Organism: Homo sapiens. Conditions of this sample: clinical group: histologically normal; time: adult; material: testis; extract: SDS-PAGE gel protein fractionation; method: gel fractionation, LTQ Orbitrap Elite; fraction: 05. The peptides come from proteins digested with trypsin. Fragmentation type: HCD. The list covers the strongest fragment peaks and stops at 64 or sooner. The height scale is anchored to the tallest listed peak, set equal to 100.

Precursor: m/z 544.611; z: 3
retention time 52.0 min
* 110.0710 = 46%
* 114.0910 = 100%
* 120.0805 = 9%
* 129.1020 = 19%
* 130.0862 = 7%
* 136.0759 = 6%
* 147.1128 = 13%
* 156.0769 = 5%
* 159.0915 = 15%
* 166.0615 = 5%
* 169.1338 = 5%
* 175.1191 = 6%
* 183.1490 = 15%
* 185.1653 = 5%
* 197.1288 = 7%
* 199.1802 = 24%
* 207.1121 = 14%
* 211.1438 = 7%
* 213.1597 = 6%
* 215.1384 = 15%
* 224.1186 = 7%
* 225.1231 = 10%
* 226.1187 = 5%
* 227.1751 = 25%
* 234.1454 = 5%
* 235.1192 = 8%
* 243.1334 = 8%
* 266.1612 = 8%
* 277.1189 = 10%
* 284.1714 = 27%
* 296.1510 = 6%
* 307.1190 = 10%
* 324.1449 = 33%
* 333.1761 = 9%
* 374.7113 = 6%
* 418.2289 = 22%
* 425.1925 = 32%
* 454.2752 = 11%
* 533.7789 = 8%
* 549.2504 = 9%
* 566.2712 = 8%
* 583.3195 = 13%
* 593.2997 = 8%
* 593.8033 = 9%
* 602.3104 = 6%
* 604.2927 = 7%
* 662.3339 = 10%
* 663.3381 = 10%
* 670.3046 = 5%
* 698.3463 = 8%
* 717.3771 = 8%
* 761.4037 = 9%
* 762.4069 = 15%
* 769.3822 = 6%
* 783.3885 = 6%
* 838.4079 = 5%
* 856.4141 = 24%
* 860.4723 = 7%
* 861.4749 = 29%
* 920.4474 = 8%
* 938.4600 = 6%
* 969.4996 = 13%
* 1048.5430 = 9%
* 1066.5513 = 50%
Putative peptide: (+42.01)-VTWHPLSADEGLHK
Certainty: very high
Mods: acetylation on the N-terminus
Elemental formula: C74H110N20O22
Cleavages seen: 11 of 13
Taxon: Homo sapiens
Assigned peaks: 110.0710 imm. H, 114.0910 a(1)+, 129.1020 y(1)-H2O+, 130.0862 y(1)-NH3+, 147.1128 y(1)+, 159.0915 imm. W, 183.1490 int(PL-CO), 211.1438 int(PL), 215.1384 a(2)+, 225.1231 b(2)-H2O+, 235.1192 int(HP), 243.1334 b(2)+, 266.1612 y(2)-H2O+, 284.1714 y(2)+, 296.1510 int(WH-CO), 324.1449 int(WH), 425.1925 int(TWH), 454.2752 y(4)+, 533.7789 y(10)++, 566.2712 b(4)+, 583.3195 y(5)+, 593.2997 y(11)-H2O++, 593.8033 y(11)-H2O++ isotope, 602.3104 y(11)++, 698.3463 y(6)+, 769.3822 y(7)+, 838.4079 y(8)-H2O+, 856.4141 y(8)+, 969.4996 y(9)+, 1048.5430 y(10)-H2O+, 1066.5513 y(10)+